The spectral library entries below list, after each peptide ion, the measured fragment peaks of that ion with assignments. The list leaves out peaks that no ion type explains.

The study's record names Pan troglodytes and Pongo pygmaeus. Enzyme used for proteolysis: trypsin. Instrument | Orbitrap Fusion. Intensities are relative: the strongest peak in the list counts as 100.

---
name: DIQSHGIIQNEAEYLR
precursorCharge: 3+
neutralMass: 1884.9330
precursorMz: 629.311
m_z: [101.070, 102.057, 110.072, 136.074, 175.120, 201.123, 229.119, 288.204, 451.273, 562.302, 580.317, 581.264, 638.290, 651.350, 723.377, 751.375, 762.385, 780.384, 846.453, 864.464, 877.404, 894.438, 1005.453, 1022.488, 1106.570, 1235.604, 1640.813]
I: [15.8, 13.1, 12.0, 11.2, 22.7, 100.0, 11.2, 11.4, 24.0, 11.2, 33.2, 13.1, 52.2, 89.0, 24.6, 98.4, 13.2, 32.6, 19.9, 73.8, 25.1, 38.2, 16.1, 23.3, 16.2, 11.3, 14.3]
ion: ["Q immonium", "E immonium", "H immonium", "Y immonium", "y1", "a2", "b2", "y2", "y3", "y4-H2O", "y4", "b5", "b6", "y5", "a7", "b7", "y6-H2O", "y6", "b8-H2O", "b8", "y7-NH3", "y7", "y8-NH3", "y8", "b10", "b11", "y14-NH3"]
How sure: high

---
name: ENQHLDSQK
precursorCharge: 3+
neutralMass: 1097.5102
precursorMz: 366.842
m_z: [129.103, 226.079, 362.199, 419.215, 477.229, 590.312, 727.379, 838.406, 969.480]
I: [59.1, 27.7, 75.6, 24.1, 54.2, 28.8, 70.9, 100.0, 45.2]
ion: ["y1-H2O", "b2-H2O", "y3", "y7-H2O++", "y4", "y5", "y6", "y7-NH3", "y8"]
How sure: high

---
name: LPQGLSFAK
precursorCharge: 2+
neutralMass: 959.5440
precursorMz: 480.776
m_z: [101.071, 120.080, 129.102, 147.112, 183.150, 198.125, 211.144, 218.152, 226.118, 365.215, 396.221, 415.721, 452.247, 622.355, 732.404, 733.396, 750.421, 847.469, 960.547]
I: [2.1, 2.7, 1.2, 4.8, 4.0, 1.5, 3.9, 2.1, 5.2, 1.0, 1.0, 4.5, 3.1, 21.5, 1.5, 6.6, 12.5, 100.0, 14.0]
ion: ["Q immonium", "F immonium", "y1-H2O", "y1", "a2", "int. PQ-CO", "b2", "y2", "int. PQ", "y3", "b4", "y8-NH3++", "y4", "y6", "y7-H2O", "y7-NH3", "y7", "y8", "precursor"]
How sure: high